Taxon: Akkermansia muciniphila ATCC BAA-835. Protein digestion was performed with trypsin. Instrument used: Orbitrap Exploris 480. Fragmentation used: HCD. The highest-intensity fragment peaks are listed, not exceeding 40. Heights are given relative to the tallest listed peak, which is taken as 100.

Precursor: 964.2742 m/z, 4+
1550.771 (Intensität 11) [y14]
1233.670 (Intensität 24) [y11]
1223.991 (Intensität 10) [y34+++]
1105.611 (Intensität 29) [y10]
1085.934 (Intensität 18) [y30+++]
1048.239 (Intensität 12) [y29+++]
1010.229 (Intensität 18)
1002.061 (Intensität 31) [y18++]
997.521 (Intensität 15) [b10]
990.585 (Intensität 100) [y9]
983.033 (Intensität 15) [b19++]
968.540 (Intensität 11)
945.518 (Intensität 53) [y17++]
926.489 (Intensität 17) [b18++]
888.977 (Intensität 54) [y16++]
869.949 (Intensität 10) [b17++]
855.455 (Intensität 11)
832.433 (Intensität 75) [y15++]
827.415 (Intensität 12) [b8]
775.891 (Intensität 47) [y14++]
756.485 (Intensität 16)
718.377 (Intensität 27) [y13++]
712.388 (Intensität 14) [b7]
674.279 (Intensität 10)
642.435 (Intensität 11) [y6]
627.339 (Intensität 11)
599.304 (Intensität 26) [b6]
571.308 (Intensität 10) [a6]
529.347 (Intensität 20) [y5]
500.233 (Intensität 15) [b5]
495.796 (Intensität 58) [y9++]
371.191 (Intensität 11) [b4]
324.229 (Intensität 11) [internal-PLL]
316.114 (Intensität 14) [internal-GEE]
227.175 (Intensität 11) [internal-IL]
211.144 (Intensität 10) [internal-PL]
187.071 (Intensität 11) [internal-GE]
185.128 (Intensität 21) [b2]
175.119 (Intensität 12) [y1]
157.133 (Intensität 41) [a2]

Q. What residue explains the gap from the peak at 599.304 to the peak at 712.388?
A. Peak-to-peak difference 113.084; matches leucine or isoleucine (L/I), residue mass 113.084.

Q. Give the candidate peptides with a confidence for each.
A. ALGEEVLDGILDKSSNPLLLILDCVQDPHNLGAILR (99%)

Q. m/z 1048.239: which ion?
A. m/z 1048.239 = y29+++; the last 29 residues (DGILDKSSNPLLLILDCVQDPHNLGAILR), charge 3+.